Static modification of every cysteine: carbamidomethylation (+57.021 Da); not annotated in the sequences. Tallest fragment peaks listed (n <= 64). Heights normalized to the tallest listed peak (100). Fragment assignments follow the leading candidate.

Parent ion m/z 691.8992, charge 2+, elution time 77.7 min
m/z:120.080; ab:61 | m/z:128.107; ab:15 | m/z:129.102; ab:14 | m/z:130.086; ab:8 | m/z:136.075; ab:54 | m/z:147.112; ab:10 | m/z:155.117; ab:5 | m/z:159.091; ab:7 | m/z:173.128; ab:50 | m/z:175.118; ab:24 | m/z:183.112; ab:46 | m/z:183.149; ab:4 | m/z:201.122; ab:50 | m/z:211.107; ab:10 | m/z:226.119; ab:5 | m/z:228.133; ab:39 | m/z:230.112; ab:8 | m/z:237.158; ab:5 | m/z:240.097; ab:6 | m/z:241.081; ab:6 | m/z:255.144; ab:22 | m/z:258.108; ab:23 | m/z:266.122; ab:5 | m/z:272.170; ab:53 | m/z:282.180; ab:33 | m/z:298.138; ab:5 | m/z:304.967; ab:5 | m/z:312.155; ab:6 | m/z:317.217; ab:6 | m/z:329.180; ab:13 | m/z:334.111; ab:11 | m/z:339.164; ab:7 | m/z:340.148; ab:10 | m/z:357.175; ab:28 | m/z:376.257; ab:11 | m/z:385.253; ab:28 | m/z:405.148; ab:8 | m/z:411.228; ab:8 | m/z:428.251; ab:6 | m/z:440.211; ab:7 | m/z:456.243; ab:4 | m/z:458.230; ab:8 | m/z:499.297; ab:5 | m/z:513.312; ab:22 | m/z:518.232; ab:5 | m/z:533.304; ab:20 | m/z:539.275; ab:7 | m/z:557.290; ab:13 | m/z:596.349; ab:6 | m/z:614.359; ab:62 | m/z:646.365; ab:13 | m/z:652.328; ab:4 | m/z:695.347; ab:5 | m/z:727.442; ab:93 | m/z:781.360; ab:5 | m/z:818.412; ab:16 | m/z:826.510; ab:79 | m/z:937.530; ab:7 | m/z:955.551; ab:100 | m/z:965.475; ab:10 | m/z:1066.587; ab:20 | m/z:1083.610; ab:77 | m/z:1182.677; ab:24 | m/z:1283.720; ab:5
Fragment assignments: 173.128 a2; 175.118 y1; 183.112 b2-H2O; 201.122 b2; 228.133 int VQ; 230.112 int TQ; 240.097 int QE-H2O; 255.144 y2-NH3; 258.108 int QE; 272.170 y2; 282.180 b3-H2O; 329.180 int TVQ; 339.164 int VQE-H2O; 357.175 int VQE; 385.253 y3; 428.251 b4; 456.243 int VQEV; 513.312 y4; 533.304 y9-H2O²⁺; 539.275 b5-H2O; 557.290 b5; 596.349 y5-H2O; 614.359 y5; 727.442 y6; 826.510 y7; 955.551 y8; 1066.587 y9-NH3; 1083.610 y9; 1182.677 y10; 1283.720 y11
Best hit: VTVQEVLTQLPR [very high, 99%]
PTMs: none
Precursor mass error: -6.6 ppm
Explained intensity: 73%
Taxon: Mus musculus
Looks chimeric with: ICHQIEYYFGDFNLPR (3+), giving 499.297 y4; 646.365 y5; 781.360 b6; 818.412 y7; 965.475 y8

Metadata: This one is from Mus musculus. Sample conditions: material: male germ cells; fraction: fraction 4. enzyme=trypsin. Setup: Q Exactive HF, HCD.